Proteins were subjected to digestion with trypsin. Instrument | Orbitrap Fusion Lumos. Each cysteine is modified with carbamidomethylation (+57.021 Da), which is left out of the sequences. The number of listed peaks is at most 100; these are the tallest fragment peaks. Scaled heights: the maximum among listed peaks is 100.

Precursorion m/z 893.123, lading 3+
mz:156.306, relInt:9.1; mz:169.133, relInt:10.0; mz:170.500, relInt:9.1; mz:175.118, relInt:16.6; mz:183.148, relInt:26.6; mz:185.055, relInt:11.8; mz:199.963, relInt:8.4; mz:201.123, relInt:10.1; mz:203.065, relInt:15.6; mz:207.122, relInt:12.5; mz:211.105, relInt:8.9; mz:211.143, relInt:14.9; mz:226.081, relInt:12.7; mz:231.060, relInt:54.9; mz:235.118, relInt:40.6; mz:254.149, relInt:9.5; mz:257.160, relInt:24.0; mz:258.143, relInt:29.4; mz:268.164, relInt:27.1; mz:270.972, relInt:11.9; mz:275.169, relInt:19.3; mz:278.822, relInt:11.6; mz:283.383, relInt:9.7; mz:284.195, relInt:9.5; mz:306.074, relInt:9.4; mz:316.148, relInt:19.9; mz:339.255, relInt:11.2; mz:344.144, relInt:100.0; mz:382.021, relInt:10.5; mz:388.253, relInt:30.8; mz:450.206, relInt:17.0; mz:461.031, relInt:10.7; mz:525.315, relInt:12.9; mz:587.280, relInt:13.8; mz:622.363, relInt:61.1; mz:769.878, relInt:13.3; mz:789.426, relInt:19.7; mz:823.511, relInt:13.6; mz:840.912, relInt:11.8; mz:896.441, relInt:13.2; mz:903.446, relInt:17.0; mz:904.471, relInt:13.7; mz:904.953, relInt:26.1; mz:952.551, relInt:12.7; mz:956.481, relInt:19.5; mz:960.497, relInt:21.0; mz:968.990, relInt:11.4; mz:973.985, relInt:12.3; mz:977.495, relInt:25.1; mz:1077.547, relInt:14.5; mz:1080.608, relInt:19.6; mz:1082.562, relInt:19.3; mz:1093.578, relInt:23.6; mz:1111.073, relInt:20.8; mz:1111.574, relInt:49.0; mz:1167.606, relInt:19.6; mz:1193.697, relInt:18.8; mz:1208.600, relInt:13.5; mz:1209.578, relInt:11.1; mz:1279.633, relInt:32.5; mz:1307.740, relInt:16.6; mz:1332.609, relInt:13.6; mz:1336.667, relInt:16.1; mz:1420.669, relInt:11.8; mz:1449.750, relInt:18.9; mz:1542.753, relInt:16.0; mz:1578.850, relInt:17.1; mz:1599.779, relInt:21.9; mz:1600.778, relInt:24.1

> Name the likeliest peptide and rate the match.
- DDLIGPIFNDKLQDRWEPHLQK, 0.99

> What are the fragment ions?
203.065  a2
231.060  b2
257.160  y2-H2O
258.143  y2-NH3
268.164  int(IGP)
275.169  y2
284.195  int(LIG)
316.148  a3
344.144  b3
388.253  y3
525.315  y4
587.280  int(PIFND)
622.363  y5
789.426  y12++
977.495  y15++
1082.562  y17++
1093.578  y8
1111.073  y18++
1111.574  y18++ isotope
1167.606  y19++
1208.600  y9
1336.667  y10
1449.750  y11

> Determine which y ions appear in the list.
y2, y3, y4, y5, y8, y9, y10, y11, y12, y15, y17, y18 and y19.

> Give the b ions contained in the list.
b2 and b3.

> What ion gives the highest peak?
The peak at m/z 344.144 comes from b3, that is, the first 3 residues (DDL), charge 1+.

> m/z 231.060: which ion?
At m/z 231.060 the ion is b2, which denotes the first 2 residues (DD), charge 1+.